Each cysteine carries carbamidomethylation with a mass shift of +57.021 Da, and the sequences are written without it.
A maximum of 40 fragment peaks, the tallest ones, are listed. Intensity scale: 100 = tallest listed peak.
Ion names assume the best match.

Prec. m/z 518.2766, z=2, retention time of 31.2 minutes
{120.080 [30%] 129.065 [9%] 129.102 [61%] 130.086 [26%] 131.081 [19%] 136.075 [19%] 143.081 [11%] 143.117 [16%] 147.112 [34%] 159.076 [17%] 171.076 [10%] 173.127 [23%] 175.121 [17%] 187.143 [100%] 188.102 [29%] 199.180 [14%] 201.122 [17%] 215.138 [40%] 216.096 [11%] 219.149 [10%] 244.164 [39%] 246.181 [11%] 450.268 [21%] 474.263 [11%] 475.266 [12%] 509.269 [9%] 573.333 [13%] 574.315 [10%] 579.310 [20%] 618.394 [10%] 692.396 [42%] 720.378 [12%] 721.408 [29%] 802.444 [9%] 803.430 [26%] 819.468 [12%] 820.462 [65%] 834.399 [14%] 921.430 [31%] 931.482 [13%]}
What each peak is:
  147.112 y1
  246.181 y2
  450.268 y4
  579.310 y5
  692.396 y6
  820.462 y7
  216.096 b2
  129.102 y1-H2O
  130.086 y1-NH3
  802.444 y7-H2O
  803.430 y7-NH3
  188.102 a2
  509.269 precursor-H2O^2
  120.080 Imm-F
Possible identities:
1) NTQLEGFVK (high, 99%)
PTMs: none
Formula: C46H74N12O15
Precursor mass error: -1.0 ppm
Matched intensity: 43%
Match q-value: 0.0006
Source protein: PAN domain protein (noah-2, Q9XUE5)
Protein's organism: Caenorhabditis elegans
Observed mass: 1034.539 Da
Residues whose order the peaks leave open: N1-T2, G6-F7

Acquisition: Sampled organism(s): Caenorhabditis elegans. Experimental condition: material: embryos; treatment: heat stress (26 °C); extract: GFP-Trap immunoprecipitation. Cleavage enzyme: trypsin. Mass spectrometer: Orbitrap Exploris 480. Fragmentation method: HCD.